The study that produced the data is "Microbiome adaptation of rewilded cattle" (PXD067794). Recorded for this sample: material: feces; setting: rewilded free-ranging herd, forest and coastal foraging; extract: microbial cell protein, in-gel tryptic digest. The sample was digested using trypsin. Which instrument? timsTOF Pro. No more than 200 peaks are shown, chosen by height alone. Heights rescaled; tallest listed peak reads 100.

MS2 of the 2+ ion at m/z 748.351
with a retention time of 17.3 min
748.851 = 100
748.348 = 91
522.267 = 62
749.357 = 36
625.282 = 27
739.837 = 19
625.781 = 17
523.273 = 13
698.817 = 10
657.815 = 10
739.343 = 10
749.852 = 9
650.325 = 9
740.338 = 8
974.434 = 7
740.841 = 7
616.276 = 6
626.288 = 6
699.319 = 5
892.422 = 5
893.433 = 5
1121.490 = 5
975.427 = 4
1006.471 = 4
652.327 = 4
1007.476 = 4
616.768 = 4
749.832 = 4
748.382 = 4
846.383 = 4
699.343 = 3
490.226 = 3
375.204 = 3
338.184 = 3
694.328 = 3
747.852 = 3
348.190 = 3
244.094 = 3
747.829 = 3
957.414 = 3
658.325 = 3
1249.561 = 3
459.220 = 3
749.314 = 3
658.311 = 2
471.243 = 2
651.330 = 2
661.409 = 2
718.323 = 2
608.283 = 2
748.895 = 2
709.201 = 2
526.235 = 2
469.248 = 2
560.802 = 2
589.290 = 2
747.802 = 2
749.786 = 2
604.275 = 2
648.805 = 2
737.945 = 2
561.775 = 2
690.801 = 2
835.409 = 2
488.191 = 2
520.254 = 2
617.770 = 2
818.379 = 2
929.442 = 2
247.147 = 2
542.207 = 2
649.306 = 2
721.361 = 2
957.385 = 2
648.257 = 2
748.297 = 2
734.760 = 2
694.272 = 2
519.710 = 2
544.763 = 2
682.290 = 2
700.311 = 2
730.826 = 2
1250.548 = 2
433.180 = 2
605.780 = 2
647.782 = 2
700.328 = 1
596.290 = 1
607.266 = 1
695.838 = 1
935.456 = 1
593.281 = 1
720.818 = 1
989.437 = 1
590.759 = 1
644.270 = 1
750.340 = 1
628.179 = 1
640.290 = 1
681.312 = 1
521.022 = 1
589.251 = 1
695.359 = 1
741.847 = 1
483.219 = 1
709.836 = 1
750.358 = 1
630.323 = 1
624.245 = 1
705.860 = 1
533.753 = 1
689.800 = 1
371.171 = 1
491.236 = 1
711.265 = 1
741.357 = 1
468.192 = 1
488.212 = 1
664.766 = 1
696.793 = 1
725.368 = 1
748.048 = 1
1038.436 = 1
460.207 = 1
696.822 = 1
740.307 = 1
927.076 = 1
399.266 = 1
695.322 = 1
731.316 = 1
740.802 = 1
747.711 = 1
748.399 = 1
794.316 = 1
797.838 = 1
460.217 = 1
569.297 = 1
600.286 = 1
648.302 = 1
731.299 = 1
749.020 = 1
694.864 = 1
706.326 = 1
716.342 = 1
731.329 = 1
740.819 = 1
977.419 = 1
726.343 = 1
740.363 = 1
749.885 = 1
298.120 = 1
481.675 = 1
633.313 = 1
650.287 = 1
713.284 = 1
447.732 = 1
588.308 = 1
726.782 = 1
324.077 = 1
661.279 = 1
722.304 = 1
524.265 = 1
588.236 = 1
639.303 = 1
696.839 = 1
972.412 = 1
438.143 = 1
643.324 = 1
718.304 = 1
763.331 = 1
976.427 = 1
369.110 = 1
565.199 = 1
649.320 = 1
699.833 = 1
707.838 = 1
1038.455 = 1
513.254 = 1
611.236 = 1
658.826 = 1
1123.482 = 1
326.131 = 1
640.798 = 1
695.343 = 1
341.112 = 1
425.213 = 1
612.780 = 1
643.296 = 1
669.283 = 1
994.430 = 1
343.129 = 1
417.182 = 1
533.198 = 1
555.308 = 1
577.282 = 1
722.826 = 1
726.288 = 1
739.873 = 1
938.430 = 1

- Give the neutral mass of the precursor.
  Using (m/z − 1.00728) × 2, the mass is 1494.687 Da.

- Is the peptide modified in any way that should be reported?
  None.

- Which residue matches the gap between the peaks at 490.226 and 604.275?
  Gap: 114.049 | Match: asparagine (N) | Residue mass: 114.043

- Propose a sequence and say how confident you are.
  VFQDNGGQQPSRY, probability 99%

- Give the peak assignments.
  int. QD = 244.094, b2 = 247.147, y2 = 338.184, int. GGQQ = 371.171, b3 = 375.204, y3 = 425.213, b4 = 490.226, y4 = 522.267, y4 13C = 523.273, b5 = 604.275, y11-H2O++ = 616.276, y11-NH3++ = 616.768, y11++ = 625.282, y11++ 13C = 625.781, y11++ 13C2 = 626.288, b6-NH3 = 644.270, b12-H2O++ = 648.805, b12-H2O++ 13C = 649.306, y5 = 650.325, y5 13C = 651.330, b12++ = 657.815, b12++ 13C = 658.311, y12++ = 698.817, y12++ 13C = 699.319, b7-H2O = 700.311, b7 = 718.323, precursor-H2O++ = 739.343, precursor-NH3++ = 739.837, precursor-NH3++ 13C = 740.338, precursor++ = 748.348, precursor++ 13C = 748.851, y7-NH3 = 818.379, y7 = 835.409, b8 = 846.383, y8 = 892.422, y8 13C = 893.433, b9-NH3 = 957.414, b9 = 974.434, y9-NH3 = 989.437, y9 = 1006.471, y9 13C = 1007.476, y10 = 1121.490, y11 = 1249.561

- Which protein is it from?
  Protein-arginine deiminase type-4 (PADI4, E1BCN3), residues 293 to 305.

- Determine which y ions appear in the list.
  y2, y3, y4, y5, y7, y8, y9, y10, y11 and y12.